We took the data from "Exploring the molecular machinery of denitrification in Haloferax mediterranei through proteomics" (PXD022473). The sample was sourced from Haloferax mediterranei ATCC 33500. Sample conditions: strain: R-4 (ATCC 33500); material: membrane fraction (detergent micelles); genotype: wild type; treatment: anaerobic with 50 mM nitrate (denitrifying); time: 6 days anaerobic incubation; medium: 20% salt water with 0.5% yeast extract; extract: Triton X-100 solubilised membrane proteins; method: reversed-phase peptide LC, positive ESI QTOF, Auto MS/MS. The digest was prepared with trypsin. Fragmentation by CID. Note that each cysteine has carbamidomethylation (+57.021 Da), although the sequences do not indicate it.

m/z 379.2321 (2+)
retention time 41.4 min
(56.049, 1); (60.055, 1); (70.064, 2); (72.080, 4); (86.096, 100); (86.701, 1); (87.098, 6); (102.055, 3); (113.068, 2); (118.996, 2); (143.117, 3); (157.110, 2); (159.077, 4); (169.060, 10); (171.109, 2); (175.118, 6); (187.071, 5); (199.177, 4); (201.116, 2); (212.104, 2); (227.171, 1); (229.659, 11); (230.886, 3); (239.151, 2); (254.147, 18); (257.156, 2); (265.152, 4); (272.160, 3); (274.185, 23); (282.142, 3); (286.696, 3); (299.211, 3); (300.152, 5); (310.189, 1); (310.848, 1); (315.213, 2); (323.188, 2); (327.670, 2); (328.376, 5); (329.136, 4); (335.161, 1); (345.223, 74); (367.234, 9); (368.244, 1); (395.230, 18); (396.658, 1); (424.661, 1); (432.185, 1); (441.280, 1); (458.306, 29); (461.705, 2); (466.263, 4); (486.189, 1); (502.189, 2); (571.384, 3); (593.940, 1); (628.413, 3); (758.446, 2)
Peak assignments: y_1 = 175.12; y_2 = 274.19; y_3 = 345.22; y_4 = 458.31; y_4(2+) = 229.66; y_5 = 571.38; y_6 = 628.41; b_2 = 187.07; b_3 = 300.15; y_2-NH3 = 257.16; y_4-NH3 = 441.28; b_2-H2O = 169.06; b_3-H2O = 282.14; b_4-H2O = 395.23; b_5-H2O = 466.26; a_1 = 102.06; a_2 = 159.08; a_3 = 272.16; imm(V) = 72.08; imm(L/I) = 86.10; imm(L/I)+i = 87.10
Call: EGILAVR
Chance of being right: 99%
Modifications: none
Formula: C33H60N10O10
Calculated mass: 756.4494 Da
Intensity explained: 76%
Cleavages seen: 6 of 6
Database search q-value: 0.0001
Neutral mass: 756.450 Da
Order taken from the database: none